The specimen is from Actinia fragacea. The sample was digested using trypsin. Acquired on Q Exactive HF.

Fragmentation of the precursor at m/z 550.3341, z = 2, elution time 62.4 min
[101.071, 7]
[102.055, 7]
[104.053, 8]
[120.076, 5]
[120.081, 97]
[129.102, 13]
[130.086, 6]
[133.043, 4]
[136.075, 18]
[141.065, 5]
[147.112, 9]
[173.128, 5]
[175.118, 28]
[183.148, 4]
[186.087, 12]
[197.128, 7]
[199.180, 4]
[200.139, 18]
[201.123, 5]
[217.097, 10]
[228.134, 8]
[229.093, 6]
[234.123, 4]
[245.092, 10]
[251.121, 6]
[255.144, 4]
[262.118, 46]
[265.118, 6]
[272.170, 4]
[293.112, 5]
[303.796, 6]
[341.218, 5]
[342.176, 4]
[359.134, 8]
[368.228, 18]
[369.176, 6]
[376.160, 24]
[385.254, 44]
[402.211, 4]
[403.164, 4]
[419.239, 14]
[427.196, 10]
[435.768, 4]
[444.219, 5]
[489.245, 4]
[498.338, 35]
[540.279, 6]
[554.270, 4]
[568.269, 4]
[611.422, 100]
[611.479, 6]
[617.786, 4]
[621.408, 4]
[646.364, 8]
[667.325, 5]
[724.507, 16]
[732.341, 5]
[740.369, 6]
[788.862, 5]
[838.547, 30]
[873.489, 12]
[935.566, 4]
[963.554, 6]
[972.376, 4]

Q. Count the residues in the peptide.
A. Length: 9 residues.

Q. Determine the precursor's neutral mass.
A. Neutral mass = 2 × (m/z − 1.00728) = 1098.654 Da.

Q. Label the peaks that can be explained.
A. 175.118 -> y1; 385.254 -> y3; 498.338 -> y4; 611.422 -> y5; 724.507 -> y6; 838.547 -> y7; 262.118 -> b2; 376.160 -> b3; 489.245 -> b4; 368.228 -> y3-17; 935.566 -> y8-17; 245.092 -> b2-17; 359.134 -> b3-17; 234.123 -> a2; 200.139 -> int(NI-28); 228.134 -> int(NI); 229.093 -> int(NN); 341.218 -> int(NIL); 342.176 -> int(NNI); 120.081 -> immonium F

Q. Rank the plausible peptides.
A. FNNILIPLR
Confidence: firm
Alternatives: nothing close

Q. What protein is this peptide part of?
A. Tyrosine-protein kinase receptor (LOC116295015, A0A6P8HTK6, Actinia tenebrosa), residues 934 to 942.

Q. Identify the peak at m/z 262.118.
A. What appears at m/z 262.118 is b2, namely the first 2 residues (FN), charge 1+.

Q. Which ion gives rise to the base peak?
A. The peak at m/z 611.422 belongs to y5, i.e. the last 5 residues (LIPLR), charge 1+.

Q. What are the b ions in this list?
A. b2, b3 and b4.